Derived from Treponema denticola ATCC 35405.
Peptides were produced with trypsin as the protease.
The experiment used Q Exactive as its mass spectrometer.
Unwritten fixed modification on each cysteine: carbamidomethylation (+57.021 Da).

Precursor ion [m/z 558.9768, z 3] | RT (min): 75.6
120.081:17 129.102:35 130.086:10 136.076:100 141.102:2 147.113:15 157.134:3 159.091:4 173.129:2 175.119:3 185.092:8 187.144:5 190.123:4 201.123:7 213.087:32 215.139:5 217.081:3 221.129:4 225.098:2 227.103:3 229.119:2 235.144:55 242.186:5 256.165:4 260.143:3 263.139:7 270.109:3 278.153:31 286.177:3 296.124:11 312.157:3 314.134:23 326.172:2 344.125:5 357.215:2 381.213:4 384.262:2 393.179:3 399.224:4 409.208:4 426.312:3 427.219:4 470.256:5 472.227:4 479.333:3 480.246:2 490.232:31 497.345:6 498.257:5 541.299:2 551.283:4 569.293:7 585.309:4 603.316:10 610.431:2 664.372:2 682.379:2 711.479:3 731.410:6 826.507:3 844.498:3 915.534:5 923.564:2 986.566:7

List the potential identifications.
YVPDTLAALKLPDMK (99%)

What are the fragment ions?
136.076	imm. Y
235.144	a2
129.102	y1-H2O
213.087	int. PD
490.232	y4
278.153	y2
314.134	int. PDT
147.113	y1
296.124	int. PDT-H2O
603.316	y5
130.086	y1-NH3
185.092	int. PD-CO
986.566	y9
569.293	int. PDTLAA
263.139	b2
731.410	y6
187.144	int. TL-CO
242.186	int. LK
215.139	int. TL
344.125	int. PDM
915.534	y8
498.257	int. PDTLA
427.219	int. PDTL
472.227	y4-H2O
256.165	int. LAA
585.309	y5-H2O
393.179	y3
217.081	int. DT
312.157	int. VPD
844.498	y7
260.143	y2-H2O
286.177	int. TLA
384.262	int. AALK
357.215	int. TLAA
326.172	int. LPD

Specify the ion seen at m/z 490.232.
The ion y4 gives the peak at m/z 490.232; it corresponds to the last 4 residues (PDMK), charge 1+.

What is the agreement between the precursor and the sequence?
A theoretical m/z of 558.9760 puts the error at +1.4 ppm.